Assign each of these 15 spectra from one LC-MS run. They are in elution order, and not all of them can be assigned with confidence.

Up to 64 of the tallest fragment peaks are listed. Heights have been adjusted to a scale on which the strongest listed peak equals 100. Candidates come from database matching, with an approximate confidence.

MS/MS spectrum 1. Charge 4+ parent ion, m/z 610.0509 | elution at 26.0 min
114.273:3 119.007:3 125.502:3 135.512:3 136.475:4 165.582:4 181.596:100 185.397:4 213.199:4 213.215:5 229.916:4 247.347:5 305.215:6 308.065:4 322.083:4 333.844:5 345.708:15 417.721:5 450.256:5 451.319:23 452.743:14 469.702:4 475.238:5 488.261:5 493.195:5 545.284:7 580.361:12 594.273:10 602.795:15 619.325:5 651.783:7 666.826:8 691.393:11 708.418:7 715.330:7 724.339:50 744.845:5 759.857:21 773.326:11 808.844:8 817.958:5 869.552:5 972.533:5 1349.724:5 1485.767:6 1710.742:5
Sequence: [TMTpro]-S[Phospho]SSRAEANDQDAIQEK[TMTpro]
Chance of being right: 50%
Could also be: [TMTpro]-SS[Phospho]SRAEANDQDAIQEK[TMTpro] [25%]; [TMTpro]-SSS[Phospho]RAEANDQDAIQEK[TMTpro] [25%]
The doubt is over which residue is modified.
Taxon: Mus musculus
Explained peaks (best match): cleaved tag 305.215, y3-18^2+ 345.708, y1 451.319, b6-98^2+ 452.743, b7-98^2+ 488.261, b8-98^2+ 545.284, y2 580.361, b8^2+ 594.273, b9-98^2+ 602.795, b9^2+ 651.783, b10-98^2+ 666.826, y3-17 691.393, y3 708.418, b11-98^2+ 724.339, b12-98^2+ 759.857, b11^2+ 773.326, b12^2+ 808.844

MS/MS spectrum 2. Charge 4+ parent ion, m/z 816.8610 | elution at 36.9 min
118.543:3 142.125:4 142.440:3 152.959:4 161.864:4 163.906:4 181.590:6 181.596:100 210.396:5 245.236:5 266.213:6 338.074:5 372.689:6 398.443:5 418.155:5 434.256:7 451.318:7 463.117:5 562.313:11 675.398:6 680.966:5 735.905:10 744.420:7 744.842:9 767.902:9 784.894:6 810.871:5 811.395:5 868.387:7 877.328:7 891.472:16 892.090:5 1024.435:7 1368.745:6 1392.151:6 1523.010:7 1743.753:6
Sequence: [TMTpro]-EQLSEVEGS[Phospho]GEDDQGDDHSESAQK[TMTpro]
Chance of being right: 80%
Explained peaks: b1 434.256, y1 451.318, b2 562.313, b3 675.398, b4-18 744.420, y11-17^2+ 744.842, y12^2+ 810.871, y13^2+ 868.387, b5 891.472, y17-98^2+ 1024.435

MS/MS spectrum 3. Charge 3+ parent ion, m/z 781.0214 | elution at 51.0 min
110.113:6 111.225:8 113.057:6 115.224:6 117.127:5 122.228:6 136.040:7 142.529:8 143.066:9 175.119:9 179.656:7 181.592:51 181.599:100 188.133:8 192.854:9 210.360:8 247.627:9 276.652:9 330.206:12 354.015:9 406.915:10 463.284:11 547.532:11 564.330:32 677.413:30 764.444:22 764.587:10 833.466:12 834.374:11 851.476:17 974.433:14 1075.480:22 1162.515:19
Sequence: [TMTpro]-SATLSSTESTAS[Phospho]GMQDEVR
Chance of being right: 95%
PTMs: a TMTpro tag on the N-terminus and phosphorylation on S12
Error: -2.3 ppm
Share of listed intensity explained: 39%
Taxon: Mus musculus
Stretches of unproven order: S1-A2, T7-S12, G13-V18
Explained peaks: y1 175.119, b2 463.284, b3 564.330, b4 677.413, b5 764.444, b6-18 833.466, y7 834.374, b6 851.476, y9-98 974.433, y10-98 1075.480, y11-98 1162.515

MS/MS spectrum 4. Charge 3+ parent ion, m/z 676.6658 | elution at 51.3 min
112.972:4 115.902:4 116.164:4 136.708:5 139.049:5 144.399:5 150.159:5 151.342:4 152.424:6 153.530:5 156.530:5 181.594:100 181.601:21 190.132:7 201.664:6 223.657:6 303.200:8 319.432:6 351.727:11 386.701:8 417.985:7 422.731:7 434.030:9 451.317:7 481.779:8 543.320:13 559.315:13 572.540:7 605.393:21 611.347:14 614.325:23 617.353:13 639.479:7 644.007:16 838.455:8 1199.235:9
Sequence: [TMTpro]-MELS[Phospho]PSRAS[Phospho]PGK[TMTpro]
Chance of being right: 75%
Could also be: [TMTpro]-MELS[Phospho]PS[Phospho]RASPGK[TMTpro] [15%]
The doubt is over which residue is modified.
Taxon: Mus musculus
Explained peaks (best match): y3^2+ 303.200, y4^2+ 386.701, y1 451.317, y8-98^2+ 543.320, y3 605.393, prec-98^3+ 644.007

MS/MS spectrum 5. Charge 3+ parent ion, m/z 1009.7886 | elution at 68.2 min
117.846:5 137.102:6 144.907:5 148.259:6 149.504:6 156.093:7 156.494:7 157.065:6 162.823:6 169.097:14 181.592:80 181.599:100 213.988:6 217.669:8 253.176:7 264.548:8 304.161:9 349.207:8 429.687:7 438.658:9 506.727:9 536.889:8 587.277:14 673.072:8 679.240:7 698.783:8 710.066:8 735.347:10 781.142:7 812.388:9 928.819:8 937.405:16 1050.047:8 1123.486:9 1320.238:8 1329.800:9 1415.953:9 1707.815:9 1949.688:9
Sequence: [TMTpro]-GEEDSDVSLAPAVQQMSS[Phospho]PQPADER
Chance of being right: 65%
Could also be: [TMTpro]-GEEDSDVSLAPAVQQMS[Phospho]SPQPADER [15%]; [TMTpro]-GEEDSDVS[Phospho]LAPAVQQMSSPQPADER [5%]
The doubt is over which residue is modified.
Taxon: Mus musculus
Explained peaks (best match): y2 304.161, y5 587.277, b4 735.347, y7 812.388, b6 937.405

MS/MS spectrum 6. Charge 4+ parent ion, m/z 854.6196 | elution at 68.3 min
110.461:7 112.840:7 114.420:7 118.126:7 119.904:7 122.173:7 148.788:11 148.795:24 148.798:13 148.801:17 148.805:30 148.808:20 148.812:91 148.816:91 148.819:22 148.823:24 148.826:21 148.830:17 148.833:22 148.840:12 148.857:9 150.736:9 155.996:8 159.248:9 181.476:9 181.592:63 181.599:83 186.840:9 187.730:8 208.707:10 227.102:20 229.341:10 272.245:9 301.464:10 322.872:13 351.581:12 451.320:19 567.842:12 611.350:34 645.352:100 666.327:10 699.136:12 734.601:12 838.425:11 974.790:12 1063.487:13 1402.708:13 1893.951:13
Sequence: [TMTpro]-GGPEPPASSEMDDNSLS[Phospho]PEAC[Carbamidomethyl]YEC[Carbamidomethyl]K[TMTpro]
Chance of being right: 25%
Could also be: [TMTpro]-GGPEPPAS[Phospho]SEMDDNSLSPEAC[Carbamidomethyl]YEC[Carbamidomethyl]K[TMTpro] [15%]; [TMTpro]-GGPEPPASS[Phospho]EMDDNSLSPEAC[Carbamidomethyl]YEC[Carbamidomethyl]K[TMTpro] [10%]; [TMTpro]-GGPEPPASSEMDDNS[Phospho]LSPEAC[Carbamidomethyl]YEC[Carbamidomethyl]K[TMTpro] [5%]
The doubt is over which residue is modified.
Explained peaks (best match): y1 451.320, y2 611.350, b4 645.352, y5 1063.487

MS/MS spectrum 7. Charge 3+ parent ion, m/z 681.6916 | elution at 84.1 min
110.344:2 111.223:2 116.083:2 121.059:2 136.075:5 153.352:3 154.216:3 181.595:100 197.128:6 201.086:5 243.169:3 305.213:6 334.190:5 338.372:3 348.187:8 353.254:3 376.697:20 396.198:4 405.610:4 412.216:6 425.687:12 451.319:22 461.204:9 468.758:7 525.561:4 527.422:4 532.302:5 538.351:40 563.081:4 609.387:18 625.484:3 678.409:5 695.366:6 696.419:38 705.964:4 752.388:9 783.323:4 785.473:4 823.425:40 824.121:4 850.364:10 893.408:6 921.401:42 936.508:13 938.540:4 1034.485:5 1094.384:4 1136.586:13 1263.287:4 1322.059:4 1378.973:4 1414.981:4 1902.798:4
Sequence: [TMTpro]-TGS[Phospho]YGALAEISASK[TMTpro]
Chance of being right: 70%
Could also be: [TMTpro]-T[Phospho]GSYGALAEISASK[TMTpro] [30%]
The doubt is over which residue is modified.
Taxon: Mus musculus
Explained peaks (best match): Y immonium 136.075, internal AE 201.086, cleaved tag 305.213, y1 451.319, b3-98 532.302, y2 538.351, y3 609.387, y4-18 678.409, b4-98 695.366, y4 696.419, b5-98 752.388, b6-98 823.425, b5 850.364, a6 893.408, b6 921.401, b7-98 936.508, y6 938.540, b7 1034.485, b9-98 1136.586

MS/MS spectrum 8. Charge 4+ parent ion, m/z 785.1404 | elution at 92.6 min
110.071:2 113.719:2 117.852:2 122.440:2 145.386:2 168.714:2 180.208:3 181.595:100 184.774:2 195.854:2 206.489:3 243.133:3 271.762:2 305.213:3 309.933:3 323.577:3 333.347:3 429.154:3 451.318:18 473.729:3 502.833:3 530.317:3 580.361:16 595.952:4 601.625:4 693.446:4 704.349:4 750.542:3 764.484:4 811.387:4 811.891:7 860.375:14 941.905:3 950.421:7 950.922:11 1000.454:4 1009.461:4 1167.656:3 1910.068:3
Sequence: [TMTpro]-NSES[Phospho]PAAIHPC[Carbamidomethyl]GNPTVIEDALEK[TMTpro]
Chance of being right: 75%
Could also be: [TMTpro]-NS[Phospho]ESPAAIHPC[Carbamidomethyl]GNPTVIEDALEK[TMTpro] [10%]
The doubt is over which residue is modified.
Taxon: Mus musculus
Explained peaks (best match): H immonium 110.071, cleaved tag 305.213, internal PC[Carbamidomethyl]GN 429.154, y1 451.318, y2 580.361, y3 693.446, b4-98 704.349, y4 764.484, b13-98^2+ 811.387, b13-98^2+ 13C 811.891, b13^2+ 860.375, b15-18^2+ 950.421, b15-18^2+ 13C 950.922, b16-17^2+ 1000.454

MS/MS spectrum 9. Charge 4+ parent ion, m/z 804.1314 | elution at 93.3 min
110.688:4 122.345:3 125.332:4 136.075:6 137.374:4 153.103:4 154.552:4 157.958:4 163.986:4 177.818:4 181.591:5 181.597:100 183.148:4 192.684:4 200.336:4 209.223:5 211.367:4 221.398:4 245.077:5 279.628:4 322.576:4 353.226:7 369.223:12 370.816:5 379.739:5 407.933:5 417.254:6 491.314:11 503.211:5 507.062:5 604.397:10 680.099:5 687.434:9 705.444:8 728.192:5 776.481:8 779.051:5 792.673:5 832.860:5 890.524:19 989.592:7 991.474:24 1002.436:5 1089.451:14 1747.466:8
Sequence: [TMTpro]-SVLTAGGVSGEELDENYVPMNPNS[Phospho]PPR
Chance of being right: 90%
PTMs: a TMTpro tag on the N-terminus and phosphorylation on S24
Error: -1.8 ppm
Share of listed intensity explained: 33%
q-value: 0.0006
Taxon: Mus musculus
Stretches of unproven order: S1-V2, S9-V18, P19-S24, P25-R27
Explained peaks: Y immonium 136.075, y3 369.223, b2 491.314, b3 604.397, b4-18 687.434, b4 705.444, b5 776.481, b7 890.524, b8 989.592, y9-98 991.474, y9 1089.451

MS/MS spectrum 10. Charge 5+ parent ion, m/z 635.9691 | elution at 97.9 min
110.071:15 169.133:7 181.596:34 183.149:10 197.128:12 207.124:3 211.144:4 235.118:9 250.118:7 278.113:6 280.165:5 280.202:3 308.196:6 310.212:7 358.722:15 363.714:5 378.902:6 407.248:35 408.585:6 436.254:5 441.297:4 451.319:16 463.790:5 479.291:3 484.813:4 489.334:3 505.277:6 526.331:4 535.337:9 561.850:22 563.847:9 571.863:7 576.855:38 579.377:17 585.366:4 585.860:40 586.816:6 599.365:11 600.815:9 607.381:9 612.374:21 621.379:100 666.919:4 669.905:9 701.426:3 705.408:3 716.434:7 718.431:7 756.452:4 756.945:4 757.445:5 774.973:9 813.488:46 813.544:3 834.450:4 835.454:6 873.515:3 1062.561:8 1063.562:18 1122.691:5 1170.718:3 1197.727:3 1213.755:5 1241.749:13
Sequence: [TMTpro]-RPIPISTTAPPIQS[Phospho]PLPVIPHQK[TMTpro]
Chance of being right: 98%
PTMs: a TMTpro tag on the N-terminus, phosphorylation on S14 and a TMTpro tag on K23
Error: -2.8 ppm
Share of listed intensity explained: 73%
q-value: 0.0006
Taxon: Mus musculus
Stretches of unproven order: R1-I5, Q13-S14, P15-L16, P17-V18
Explained peaks: H immonium 110.071, internal PV-28 169.133, internal PI-28 183.149, internal PV 197.128, internal PH-28 207.124, internal PI 211.144, internal PH 235.118, internal PIP 308.196, internal LPV 310.212, y3^2+ 358.722, y4^2+ 407.248, internal PPIQ 436.254, b5^2+ 441.297, y1 451.319, y5^2+ 463.790, b6^2+ 484.813, b7-18^2+ 526.331, b7^2+ 535.337, y7^2+ 561.850, b8-18^2+ 576.855, y2 579.377, b8^2+ 585.860, b9-18^2+ 612.374, b9^2+ 621.379, y9^2+ 666.919, b10^2+ 669.905, y10-98^2+ 701.426, y3 716.434, b11^2+ 718.431, b12^2+ 774.973, y4 813.488, b14-98^2+ 873.515, y7 1122.691, b8 1170.718, a9 1213.755, b9 1241.749

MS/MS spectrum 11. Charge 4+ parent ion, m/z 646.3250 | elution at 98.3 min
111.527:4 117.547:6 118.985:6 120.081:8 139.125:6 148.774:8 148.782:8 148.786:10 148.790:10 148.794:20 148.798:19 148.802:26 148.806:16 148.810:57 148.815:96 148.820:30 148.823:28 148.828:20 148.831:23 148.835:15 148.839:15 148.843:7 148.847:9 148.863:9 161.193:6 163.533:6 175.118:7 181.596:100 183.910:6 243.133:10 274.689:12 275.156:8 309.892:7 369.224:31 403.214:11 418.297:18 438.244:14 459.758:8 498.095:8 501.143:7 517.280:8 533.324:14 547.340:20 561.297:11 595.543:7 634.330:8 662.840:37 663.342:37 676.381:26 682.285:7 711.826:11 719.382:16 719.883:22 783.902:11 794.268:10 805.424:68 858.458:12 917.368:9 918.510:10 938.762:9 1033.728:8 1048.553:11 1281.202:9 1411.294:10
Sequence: [TMTpro]-LEEELELGFSASPPSRS[Phospho]PPR
Chance of being right: 75%
Could also be: [TMTpro]-LEEELELGFSASPPS[Phospho]RSPPR [15%]; [TMTpro]-LEEELELGFSAS[Phospho]PPSRSPPR [5%]
The doubt is over which residue is modified.
Taxon: Mus musculus
Explained peaks (best match): F immonium 120.081, y1 175.118, y3 369.224, b1 418.297, y4-98 438.244, y10-98^2+ 517.280, b2 547.340, y12-98^2+ 634.330, y13-98^2+ 662.840, y13-98^2+ 13C 663.342, b3 676.381, y13^2+ 711.826, y14-98^2+ 719.382, y14-98^2+ 13C 719.883, y15-98^2+ 783.902, b4 805.424, b5 918.510

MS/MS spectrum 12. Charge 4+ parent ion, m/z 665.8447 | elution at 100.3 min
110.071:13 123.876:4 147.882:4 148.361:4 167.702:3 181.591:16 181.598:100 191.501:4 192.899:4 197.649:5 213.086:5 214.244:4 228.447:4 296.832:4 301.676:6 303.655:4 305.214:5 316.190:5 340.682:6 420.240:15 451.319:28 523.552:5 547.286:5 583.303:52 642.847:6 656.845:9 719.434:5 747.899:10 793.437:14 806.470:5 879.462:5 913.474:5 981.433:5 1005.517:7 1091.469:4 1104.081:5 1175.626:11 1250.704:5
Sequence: [TMTpro]-DYPLPDVAHVTMLSAS[Phospho]QK[TMTpro]
Chance of being right: 55%
Could also be: [TMTpro]-DYPLPDVAHVTMLS[Phospho]ASQK[TMTpro] [25%]; [TMTpro]-DYPLPDVAHVT[Phospho]MLSASQK[TMTpro] [15%]
The doubt is over which residue is modified.
Taxon: Mus musculus
Explained peaks (best match): H immonium 110.071, internal PD 213.086, cleaved tag 305.214, b1 420.240, y1 451.319, b2 583.303, b9^2+ 656.845, y4-98 719.434, b11-18^2+ 747.899, b4 793.437, y5-98 806.470, b14-18^2+ 913.474, b6 1005.517, b8 1175.626, y9-98 1250.704

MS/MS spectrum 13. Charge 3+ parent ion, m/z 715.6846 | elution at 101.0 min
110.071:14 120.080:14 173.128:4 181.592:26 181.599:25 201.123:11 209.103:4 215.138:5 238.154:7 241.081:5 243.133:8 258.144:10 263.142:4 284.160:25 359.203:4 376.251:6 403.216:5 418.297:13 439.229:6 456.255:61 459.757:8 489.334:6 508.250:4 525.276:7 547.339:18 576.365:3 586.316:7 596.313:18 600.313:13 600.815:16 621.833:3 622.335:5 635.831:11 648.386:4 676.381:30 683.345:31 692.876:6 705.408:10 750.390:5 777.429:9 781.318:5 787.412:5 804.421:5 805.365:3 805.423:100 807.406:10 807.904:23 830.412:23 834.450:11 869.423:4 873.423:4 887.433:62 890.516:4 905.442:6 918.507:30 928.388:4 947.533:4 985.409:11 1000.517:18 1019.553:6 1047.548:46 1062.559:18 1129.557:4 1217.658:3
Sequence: [TMTpro]-LEEELELGFSAS[Phospho]PPSR
Chance of being right: 99%
PTMs: a TMTpro tag on the N-terminus and phosphorylation on S12
Error: -2.0 ppm
Share of listed intensity explained: 63%
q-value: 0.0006
Taxon: Mus musculus
Stretches of unproven order: S10-S12, P14-R16
Explained peaks: F immonium 120.080, internal EL-28 215.138, internal EL 243.133, y5-98^2+ 263.142, y3 359.203, b1 418.297, y4-17 439.229, y4 456.255, y5-98 525.276, b2 547.339, y6-98 596.313, a3 648.386, b3 676.381, y7-98 683.345, a4 777.429, y7 781.318, b4-18 787.412, b4 805.423, y8-98 830.412, y9-98 887.433, a5 890.516, b5 918.507, y8 928.388, y9 985.409, y10-98 1000.517, a6 1019.553, b6 1047.548, y11-98 1129.557, b8 1217.658

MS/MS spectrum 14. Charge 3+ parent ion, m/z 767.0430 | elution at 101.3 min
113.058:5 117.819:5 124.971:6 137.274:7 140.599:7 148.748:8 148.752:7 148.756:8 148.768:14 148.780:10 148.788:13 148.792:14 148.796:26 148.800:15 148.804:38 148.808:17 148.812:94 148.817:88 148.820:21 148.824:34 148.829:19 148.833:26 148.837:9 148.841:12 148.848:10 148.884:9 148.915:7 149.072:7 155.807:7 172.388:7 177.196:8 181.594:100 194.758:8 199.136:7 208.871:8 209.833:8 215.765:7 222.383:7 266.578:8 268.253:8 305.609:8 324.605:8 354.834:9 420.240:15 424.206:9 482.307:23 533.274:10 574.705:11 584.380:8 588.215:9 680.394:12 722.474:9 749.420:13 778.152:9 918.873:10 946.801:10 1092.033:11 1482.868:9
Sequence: [TMTpro]-DLFSLDSEGPSPTS[Phospho]PPLR
Chance of being right: 40%
Could also be: [TMTpro]-DLFS[Phospho]LDSEGPSPTSPPLR [15%]
The doubt is over which residue is modified.
Explained peaks (best match): b1 420.240, y7^2+ 424.206, y4 482.307, b3 680.394, b4-18 749.420

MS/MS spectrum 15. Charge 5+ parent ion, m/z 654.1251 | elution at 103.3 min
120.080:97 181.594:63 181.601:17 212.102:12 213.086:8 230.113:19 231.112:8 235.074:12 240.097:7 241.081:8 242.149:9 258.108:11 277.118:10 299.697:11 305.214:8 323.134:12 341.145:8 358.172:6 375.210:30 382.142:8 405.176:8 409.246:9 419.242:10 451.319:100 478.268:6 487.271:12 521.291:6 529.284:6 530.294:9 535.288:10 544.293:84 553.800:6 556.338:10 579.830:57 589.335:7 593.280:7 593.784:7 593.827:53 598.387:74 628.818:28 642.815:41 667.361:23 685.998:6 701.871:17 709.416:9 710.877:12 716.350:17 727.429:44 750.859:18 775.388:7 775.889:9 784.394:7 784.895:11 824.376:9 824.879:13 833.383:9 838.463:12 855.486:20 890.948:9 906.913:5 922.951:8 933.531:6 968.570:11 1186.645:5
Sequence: [TMTpro]-RIEGGSS[Phospho]NVFSM[Oxidation]FEQTQIQEFK[TMTpro]
Chance of being right: 55%
Could also be: [TMTpro]-RIEGGS[Phospho]SNVFSM[Oxidation]FEQTQIQEFK[TMTpro] [40%]
The doubt is over which residue is modified.
Explained peaks (best match): F immonium 120.080, internal QT-18 212.102, internal QT 230.113, internal SM[Oxidation] 235.074, internal EQ-18 240.097, internal QI 242.149, internal EQ 258.108, internal FE 277.118, y2^2+ 299.697, cleaved tag 305.214, internal QTQ 358.172, internal FSM[Oxidation] 382.142, internal FEQ 405.176, b5^2+ 409.246, y4-18^2+ 419.242, y1 451.319, b7-98^2+ 487.271, b8-98^2+ 544.293, b8^2+ 593.280, b8^2+ 13C 593.784, b9-98^2+ 593.827, y2 598.387, b9^2+ 642.815, b10-98^2+ 667.361, y3-18 709.416, b11-98^2+ 710.877, b10^2+ 716.350, y3 727.429, b11-18^2+ 750.859, b12-98^2+ 784.394, b12-98^2+ 13C 784.895, b12-18^2+ 824.376, b12-18^2+ 13C 824.879, b12^2+ 833.383, y4-17 838.463, y4 855.486, b13^2+ 906.913, y5 968.570, b9-98 1186.645

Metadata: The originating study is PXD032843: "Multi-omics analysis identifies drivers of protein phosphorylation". Source species: Mus musculus. The study asks which genetic factors drive protein phosphorylation across genetically diverse mice. Heart, kidney and liver from one male and one female mouse of each of 58 Collaborative Cross strains were profiled for proteins, phosphopeptides and transcripts. Phosphorylation QTL were mapped and mediation analysis identified kinases and other regulators. Each run is a TMT multiplex of many mice. Urea lysis, reduction/alkylation, Lys-C/trypsin digestion, TMT16plex (heart, kidney) or TMT11plex (liver) labelling with pooled reference channel, Fe-NTA phosphopeptide enrichment; nanoLC on Orbitrap Eclipse/Lumos, SPS-MS3, FAIMS. Conditions of this sample: strain: Collaborative Cross strains (mixed in multiplex); material: heart; treatment: fasted 6 hours; extract: Fe-NTA phosphopeptide enrichment; multiplexed samples: male and female mice of 58 Collaborative Cross strains plus pooled reference. The peptides come from proteins digested with trypsin. Precursor fragmentation: HCD.